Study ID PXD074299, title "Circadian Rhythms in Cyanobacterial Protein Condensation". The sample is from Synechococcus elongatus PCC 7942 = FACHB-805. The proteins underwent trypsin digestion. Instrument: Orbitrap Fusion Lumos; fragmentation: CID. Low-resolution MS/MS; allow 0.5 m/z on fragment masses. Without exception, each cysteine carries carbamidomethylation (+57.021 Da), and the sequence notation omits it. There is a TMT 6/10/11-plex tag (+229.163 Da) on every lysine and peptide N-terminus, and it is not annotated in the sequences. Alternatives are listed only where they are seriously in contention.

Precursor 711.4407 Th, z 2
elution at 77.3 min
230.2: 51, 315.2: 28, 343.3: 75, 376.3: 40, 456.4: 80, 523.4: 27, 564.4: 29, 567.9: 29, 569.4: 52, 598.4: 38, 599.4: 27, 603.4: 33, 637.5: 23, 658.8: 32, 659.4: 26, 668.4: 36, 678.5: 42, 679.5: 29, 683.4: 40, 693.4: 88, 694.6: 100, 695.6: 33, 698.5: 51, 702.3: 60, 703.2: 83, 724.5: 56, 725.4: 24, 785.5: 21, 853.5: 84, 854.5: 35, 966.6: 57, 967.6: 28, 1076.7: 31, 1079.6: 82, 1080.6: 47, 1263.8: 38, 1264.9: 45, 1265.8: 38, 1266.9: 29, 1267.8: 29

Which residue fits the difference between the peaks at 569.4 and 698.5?
The spacing of 129.1 matches glutamate (E), whose residue mass is 129.0.

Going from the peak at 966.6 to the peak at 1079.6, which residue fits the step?
Observed difference: 113.0. Matching residue: leucine or isoleucine (L/I). Residue mass: 113.1.

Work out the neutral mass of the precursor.
1420.867 Da, obtained as 2 × (m/z − 1.00728).

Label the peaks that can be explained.
376.3 y1 +K
523.4 y2 +F
637.5 y3 +N
724.5 y4 +S
853.5 y5 +E
966.6 y6 +I
1079.6 y7 +L
343.3 b1 +I
456.4 b2 +L
569.4 b3 +I
698.5 b4 +E
785.5 b5 +S
315.2 a1
702.3 p-18^2
725.4 y4+i
854.5 y5+i
967.6 y6+i
1080.6 y7+i

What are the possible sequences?
1. ILIESNFK, firm

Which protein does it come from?
Membrane-associated protein (Synpcc7942_1408, Q31ND1), residues 179 to 186 (not unique: other genes encoding it, 1).

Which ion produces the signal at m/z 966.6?
m/z 966.6 is y6: the last 6 residues (IESNFK), charge 1+.